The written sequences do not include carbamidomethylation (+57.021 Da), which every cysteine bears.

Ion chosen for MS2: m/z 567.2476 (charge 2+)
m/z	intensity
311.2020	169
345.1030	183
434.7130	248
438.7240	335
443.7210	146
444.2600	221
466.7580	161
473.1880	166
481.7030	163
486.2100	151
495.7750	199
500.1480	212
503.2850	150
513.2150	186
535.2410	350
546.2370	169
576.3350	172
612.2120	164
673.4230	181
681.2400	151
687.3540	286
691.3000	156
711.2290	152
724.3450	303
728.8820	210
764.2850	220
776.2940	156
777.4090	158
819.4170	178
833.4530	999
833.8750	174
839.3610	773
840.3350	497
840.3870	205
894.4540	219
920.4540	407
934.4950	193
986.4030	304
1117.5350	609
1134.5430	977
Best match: FM[Oxidation]DGEDYIK (prob. 0.90)
Modifications: oxidation on M2; Calculated mass: 1132.4747 Da; Precursor error: +5.3 ppm; Intensity explained: 7%; Backbone bonds with an ion: 3 of 8; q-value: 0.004; Precursor neutral mass: 1132.481 Da
Marked peaks: 986.4030 (y(8)); 724.3450 (y(6)); 711.2290 (b(6))

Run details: The digest was prepared with trypsin. The experiment used timsTOF Pro as its mass spectrometer.